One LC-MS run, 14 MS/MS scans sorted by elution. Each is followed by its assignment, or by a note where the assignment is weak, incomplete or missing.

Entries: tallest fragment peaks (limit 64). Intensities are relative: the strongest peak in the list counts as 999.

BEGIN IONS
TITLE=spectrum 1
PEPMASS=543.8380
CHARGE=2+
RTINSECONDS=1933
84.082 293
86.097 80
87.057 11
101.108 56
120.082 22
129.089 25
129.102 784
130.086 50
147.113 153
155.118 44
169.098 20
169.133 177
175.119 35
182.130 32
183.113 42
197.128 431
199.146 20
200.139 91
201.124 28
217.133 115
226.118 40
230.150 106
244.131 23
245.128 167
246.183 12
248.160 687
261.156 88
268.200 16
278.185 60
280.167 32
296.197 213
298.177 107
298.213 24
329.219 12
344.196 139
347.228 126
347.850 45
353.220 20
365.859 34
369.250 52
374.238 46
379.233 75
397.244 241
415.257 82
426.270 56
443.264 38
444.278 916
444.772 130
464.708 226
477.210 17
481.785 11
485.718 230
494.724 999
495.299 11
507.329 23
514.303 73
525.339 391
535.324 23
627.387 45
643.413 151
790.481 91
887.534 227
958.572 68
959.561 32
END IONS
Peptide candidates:
1. KAPFVVALNK [99%]
Elemental formula: C52H87N13O12; Precursor error: +1.6 ppm; Matched intensity: 27%; Residues whose order the peaks leave open: V5-A7
Peak assignments: [(147.113, "y_1"), (261.156, "y_2"), (374.238, "y_3"), (643.413, "y_6"), (790.481, "y_7"), (887.534, "y_8"), (958.572, "y_9"), (200.139, "b_2"), (129.102, "y_1-H2O"), (130.086, "y_1-NH3"), (244.131, "y_2-NH3"), (182.130, "b_2-H2O"), (183.113, "b_2-NH3"), (280.167, "b_3-NH3"), (101.108, "a_1"), (535.324, "p-NH3(2+)"), (344.196, "PFV internal"), (443.264, "PFVV internal"), (514.303, "PFVVA internal"), (627.387, "PFVVAL internal"), (86.097, "imm(L/I)"), (87.057, "imm(N)"), (120.082, "imm(F)")]

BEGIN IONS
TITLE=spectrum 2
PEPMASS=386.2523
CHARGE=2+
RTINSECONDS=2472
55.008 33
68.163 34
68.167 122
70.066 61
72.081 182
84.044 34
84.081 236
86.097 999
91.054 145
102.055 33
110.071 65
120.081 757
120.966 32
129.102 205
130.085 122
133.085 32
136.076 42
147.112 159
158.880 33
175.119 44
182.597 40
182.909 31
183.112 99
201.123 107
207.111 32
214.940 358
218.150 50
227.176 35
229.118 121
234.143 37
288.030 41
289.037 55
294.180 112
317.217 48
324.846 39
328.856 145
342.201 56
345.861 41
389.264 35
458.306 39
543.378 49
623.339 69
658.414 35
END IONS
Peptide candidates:
1. LDILVAK [99%]
Elemental formula: C36H66N8O10; Precursor error: -0.2 ppm; Matched intensity: 46%; Residues whose order the peaks leave open: none
Peak assignments: [(147.112, "y_1"), (218.150, "y_2"), (317.217, "y_3"), (658.414, "y_6"), (229.118, "b_2"), (342.201, "b_3"), (129.102, "y_1-H2O"), (130.085, "y_1-NH3"), (201.123, "a_2"), (72.081, "imm(V)"), (84.081, "imm(K-NH3)"), (86.097, "imm(L/I)")]

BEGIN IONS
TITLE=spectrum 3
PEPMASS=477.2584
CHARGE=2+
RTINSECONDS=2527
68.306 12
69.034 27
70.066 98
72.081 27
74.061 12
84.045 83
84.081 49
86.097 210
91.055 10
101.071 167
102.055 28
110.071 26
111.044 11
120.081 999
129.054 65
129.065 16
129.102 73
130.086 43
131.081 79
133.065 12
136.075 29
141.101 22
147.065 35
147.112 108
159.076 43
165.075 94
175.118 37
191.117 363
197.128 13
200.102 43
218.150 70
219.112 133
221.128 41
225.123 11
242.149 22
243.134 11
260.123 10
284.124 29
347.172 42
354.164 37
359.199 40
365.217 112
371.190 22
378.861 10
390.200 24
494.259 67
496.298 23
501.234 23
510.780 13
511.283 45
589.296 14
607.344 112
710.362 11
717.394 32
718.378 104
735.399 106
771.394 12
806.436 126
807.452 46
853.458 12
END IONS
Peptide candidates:
1. FAQLEFAK [99%]
Elemental formula: C46H68N10O12; Precursor error: +0.4 ppm; Matched intensity: 77%; Residues whose order the peaks leave open: none
Peak assignments: [(147.112, "y_1"), (218.150, "y_2"), (365.217, "y_3"), (494.259, "y_4"), (607.344, "y_5"), (735.399, "y_6"), (806.436, "y_7"), (219.112, "b_2"), (347.172, "b_3"), (589.296, "b_5"), (129.102, "y_1-H2O"), (130.086, "y_1-NH3"), (717.394, "y_6-H2O"), (718.378, "y_6-NH3"), (359.199, "y_6-H2O(2+)"), (191.117, "a_2"), (200.102, "AQ internal"), (225.123, "LE-H2O internal"), (242.149, "QL internal"), (243.134, "LE internal"), (371.190, "QLE internal"), (390.200, "LEF internal"), (84.045, "imm(E-H2O)"), (84.081, "imm(K-NH3)"), (86.097, "imm(L/I)"), (101.071, "imm(Q)"), (102.055, "imm(E)"), (120.081, "imm(F)")]

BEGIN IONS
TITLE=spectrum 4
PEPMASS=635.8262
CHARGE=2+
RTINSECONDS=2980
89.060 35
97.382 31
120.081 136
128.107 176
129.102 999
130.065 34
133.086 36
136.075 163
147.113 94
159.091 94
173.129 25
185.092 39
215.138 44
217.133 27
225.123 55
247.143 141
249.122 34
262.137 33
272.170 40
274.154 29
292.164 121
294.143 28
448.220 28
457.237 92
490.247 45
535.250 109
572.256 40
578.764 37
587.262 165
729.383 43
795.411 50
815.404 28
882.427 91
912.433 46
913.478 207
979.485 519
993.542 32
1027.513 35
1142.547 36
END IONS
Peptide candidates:
1. KYPSLFSWDK [99%]
Elemental formula: C62H87N13O16; Precursor error: -1.2 ppm; Matched intensity: 62%; Residues whose order the peaks leave open: S4-F6
Peak assignments: [(147.113, "y_1"), (262.137, "y_2"), (448.220, "y_3"), (535.250, "y_4"), (882.427, "y_7"), (979.485, "y_8"), (490.247, "y_8(2+)"), (1142.547, "y_9"), (292.164, "b_2"), (129.102, "y_1-H2O"), (274.154, "b_2-H2O"), (120.081, "imm(F)"), (136.075, "imm(Y)"), (159.091, "imm(W)")]

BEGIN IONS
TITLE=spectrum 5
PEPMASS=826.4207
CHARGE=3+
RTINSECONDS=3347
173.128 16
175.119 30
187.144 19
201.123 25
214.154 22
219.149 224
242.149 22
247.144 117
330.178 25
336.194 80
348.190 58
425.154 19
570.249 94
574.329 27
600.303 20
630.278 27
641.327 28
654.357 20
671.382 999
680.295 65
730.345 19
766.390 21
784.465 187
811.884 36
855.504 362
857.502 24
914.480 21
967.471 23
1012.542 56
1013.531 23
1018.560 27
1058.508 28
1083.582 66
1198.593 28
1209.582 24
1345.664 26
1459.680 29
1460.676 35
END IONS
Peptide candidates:
1. FVTISVHEVADM(+15.99)NYAIPANTIR [99%]
Elemental formula: C110H173N29O34S; Precursor error: -0.7 ppm; Matched intensity: 82%; Residues whose order the peaks leave open: F1-V2, I4-V9, D11-N13, A18-I21
Peak assignments: [(175.119, "y_1"), (574.329, "y_5"), (671.382, "y_6"), (336.194, "y_6(2+)"), (784.465, "y_7"), (855.504, "y_8"), (1018.560, "y_9"), (247.144, "b_2"), (348.190, "b_3"), (1012.542, "b_9"), (1083.582, "b_10"), (1459.680, "b_13"), (730.345, "b_13(2+)"), (811.884, "b_14(2+)"), (654.357, "y_6-NH3"), (330.178, "b_3-H2O"), (219.149, "a_2"), (173.128, "VT-CO internal"), (201.123, "VT internal"), (1460.676, "b_13 13C")]

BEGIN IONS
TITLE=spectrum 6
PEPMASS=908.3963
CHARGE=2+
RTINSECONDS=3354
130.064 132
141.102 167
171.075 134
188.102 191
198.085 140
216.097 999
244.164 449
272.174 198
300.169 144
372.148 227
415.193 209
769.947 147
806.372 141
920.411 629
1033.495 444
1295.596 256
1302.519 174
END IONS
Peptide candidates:
1. NTSSMDFLNSMENTPK [90%]
Elemental formula: C74H118N20O29S2; Precursor error: -1.9 ppm; Matched intensity: 73%; Residues whose order the peaks leave open: N1-T2, S3-M5, D6-F7, S10-T14, P15-K16
Peak assignments: [(244.164, "y_2"), (806.372, "y_7"), (920.411, "y_8"), (1033.495, "y_9"), (1295.596, "y_11"), (216.097, "b_2"), (198.085, "b_2-H2O"), (372.148, "b_4-H2O"), (188.102, "a_2")]

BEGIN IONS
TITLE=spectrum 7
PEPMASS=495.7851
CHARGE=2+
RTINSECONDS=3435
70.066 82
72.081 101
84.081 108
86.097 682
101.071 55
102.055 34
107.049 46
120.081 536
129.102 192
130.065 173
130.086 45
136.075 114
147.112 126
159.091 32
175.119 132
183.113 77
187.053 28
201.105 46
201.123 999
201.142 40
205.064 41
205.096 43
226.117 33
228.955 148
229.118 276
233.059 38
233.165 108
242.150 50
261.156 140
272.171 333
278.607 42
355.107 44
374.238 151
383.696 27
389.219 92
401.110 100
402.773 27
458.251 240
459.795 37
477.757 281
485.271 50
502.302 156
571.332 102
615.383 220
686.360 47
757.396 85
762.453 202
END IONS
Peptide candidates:
1. DLFLQLNK [99%]
Elemental formula: C46H75N11O13; Precursor error: +1.1 ppm; Matched intensity: 60%; Residues whose order the peaks leave open: D1-L2
Peak assignments: [(147.112, "y_1"), (261.156, "y_2"), (374.238, "y_3"), (502.302, "y_4"), (615.383, "y_5"), (762.453, "y_6"), (229.118, "b_2"), (129.102, "y_1-H2O"), (130.086, "y_1-NH3"), (485.271, "y_4-NH3"), (201.123, "a_2"), (242.150, "LQ internal"), (389.219, "FLQ internal"), (84.081, "imm(K-NH3)"), (86.097, "imm(L/I)"), (101.071, "imm(Q)"), (120.081, "imm(F)")]

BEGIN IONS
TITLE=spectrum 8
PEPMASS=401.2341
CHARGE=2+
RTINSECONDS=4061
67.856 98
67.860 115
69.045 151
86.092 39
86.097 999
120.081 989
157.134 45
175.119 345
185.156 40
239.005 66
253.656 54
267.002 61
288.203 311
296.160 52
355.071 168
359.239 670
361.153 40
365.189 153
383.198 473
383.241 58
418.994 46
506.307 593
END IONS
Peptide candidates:
1. (-17.03)-QALFALR [95%]
Elemental formula: C38H60N10O9; Precursor error: -1.0 ppm; Matched intensity: 72%; Residues whose order the peaks leave open: Q1-L3
Peak assignments: [(175.119, "y_1"), (288.203, "y_2"), (359.239, "y_3"), (506.307, "y_4"), (253.656, "y_4(2+)"), (296.160, "b_3"), (86.097, "imm(L/I)"), (120.081, "imm(F)")]

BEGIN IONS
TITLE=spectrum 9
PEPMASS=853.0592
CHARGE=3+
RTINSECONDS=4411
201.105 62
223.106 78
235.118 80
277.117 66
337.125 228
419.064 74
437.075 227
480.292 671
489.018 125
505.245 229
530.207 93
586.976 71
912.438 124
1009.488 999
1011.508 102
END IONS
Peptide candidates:
1. YSVESTFTDEFELPMWDPHVK [60%]
2. something unlisted [40%]
Peak assignments: [(480.292, "y_4"), (912.438, "y_7"), (1009.488, "y_8"), (505.245, "y_8(2+)"), (223.106, "a_2"), (235.118, "PH internal"), (277.117, "EF internal"), (530.207, "PMWD internal")]

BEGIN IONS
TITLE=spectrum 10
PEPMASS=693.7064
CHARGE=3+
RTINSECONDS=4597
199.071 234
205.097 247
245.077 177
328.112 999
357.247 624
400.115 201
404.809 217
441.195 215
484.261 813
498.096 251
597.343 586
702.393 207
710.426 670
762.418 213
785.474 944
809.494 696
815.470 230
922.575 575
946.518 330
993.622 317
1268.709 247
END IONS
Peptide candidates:
1. FGTTSGLFGSMAIVLLHATR [90%]
Elemental formula: C94H151N25O26S; Precursor error: -0.4 ppm; Matched intensity: 46%; Residues whose order the peaks leave open: F1-G2, T3-F8, G9-M11, H17-R20
Peak assignments: [(484.261, "y_4"), (597.343, "y_5"), (710.426, "y_6"), (809.494, "y_7"), (922.575, "y_8"), (993.622, "y_9"), (1268.709, "y_12"), (205.097, "b_2")]

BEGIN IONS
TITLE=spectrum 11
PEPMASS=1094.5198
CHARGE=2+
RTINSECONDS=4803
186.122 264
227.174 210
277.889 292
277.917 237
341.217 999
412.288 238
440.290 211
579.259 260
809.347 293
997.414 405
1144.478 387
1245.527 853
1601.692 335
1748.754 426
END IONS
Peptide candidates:
1. LLNVFDQLTFGMTESEDTK [90%]
Elemental formula: C96H150N22O34S; Precursor error: -7.1 ppm; Matched intensity: 85%; Residues whose order the peaks leave open: D6-L8, G11-M12, T13-E14, S15-K19
Peak assignments: [(579.259, "y_5"), (809.347, "y_7"), (997.414, "y_9"), (1144.478, "y_10"), (1245.527, "y_11"), (1601.692, "y_14"), (1748.754, "y_15"), (227.174, "b_2"), (341.217, "b_3"), (440.290, "b_4"), (412.288, "a_4")]

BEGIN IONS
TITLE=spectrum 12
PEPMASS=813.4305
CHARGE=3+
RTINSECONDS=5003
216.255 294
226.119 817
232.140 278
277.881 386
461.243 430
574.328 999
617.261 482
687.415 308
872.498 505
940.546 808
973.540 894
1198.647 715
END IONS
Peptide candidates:
1. LVSMSIFTVFDPQTGQILTQGR [90%]
Elemental formula: C109H176N28O33S; Precursor error: +0.9 ppm; Matched intensity: 72%; Residues whose order the peaks leave open: L1-D11, P12-Q13, G15-Q16, T19-Q20, G21-R22
Peak assignments: [(232.140, "y_2"), (461.243, "y_4"), (574.328, "y_5"), (687.415, "y_6"), (872.498, "y_8"), (973.540, "y_9"), (1198.647, "y_11"), (226.119, "PQ internal")]

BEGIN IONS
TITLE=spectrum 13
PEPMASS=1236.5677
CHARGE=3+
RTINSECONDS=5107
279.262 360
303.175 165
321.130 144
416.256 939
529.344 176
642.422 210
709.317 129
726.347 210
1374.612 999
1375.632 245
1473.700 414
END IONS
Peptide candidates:
1. NQQQQVLMDFLNDEGSSNWVDDDEEELILQR [60%]
2. something unlisted [40%]
Peak assignments: [(303.175, "y_2"), (416.256, "y_3"), (529.344, "y_4"), (642.422, "y_5"), (1374.612, "y_11"), (1473.700, "y_12"), (726.347, "b_6"), (709.317, "b_6-NH3")]

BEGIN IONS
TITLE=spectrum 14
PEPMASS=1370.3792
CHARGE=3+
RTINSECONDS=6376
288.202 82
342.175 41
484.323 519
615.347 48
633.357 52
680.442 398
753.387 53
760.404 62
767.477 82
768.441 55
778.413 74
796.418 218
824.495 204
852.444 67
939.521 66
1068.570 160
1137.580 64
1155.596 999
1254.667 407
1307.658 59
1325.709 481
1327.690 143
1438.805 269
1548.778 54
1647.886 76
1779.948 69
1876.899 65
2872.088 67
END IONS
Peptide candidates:
1. IFTTGLYPLNEDAIVSTIYSMNNLLAVSEDGSPVPVLR [45%]
2. IFTTGLYPLNEDAIVSTIYSMNNLLAVSEDGSPVPVIR [45%]
Peak assignments (best match): [(288.202, "y_2"), (484.323, "y_4"), (680.442, "y_6"), (767.477, "y_7"), (824.495, "y_8"), (939.521, "y_9"), (1068.570, "y_10"), (1155.596, "y_11"), (1254.667, "y_12"), (1325.709, "y_13"), (1438.805, "y_14"), (1779.948, "y_17"), (1137.580, "y_21(2+)"), (633.357, "b_6"), (796.418, "b_7"), (1548.778, "b_14"), (615.347, "b_6-H2O"), (778.413, "b_7-H2O"), (342.175, "NNL internal")]

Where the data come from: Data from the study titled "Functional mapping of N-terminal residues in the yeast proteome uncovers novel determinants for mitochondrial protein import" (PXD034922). Origin (species): Saccharomyces cerevisiae. Conditions of this sample: strain: BY4741; material: cells; genotype: ARD1-protein A tagged; treatment: bait Ard1p (NatA); extract: IgG affinity purification of translating ribosomes (sel-TRAP). Digest: trypsin. Note that the data were acquired on Q Exactive with HCD fragmentation.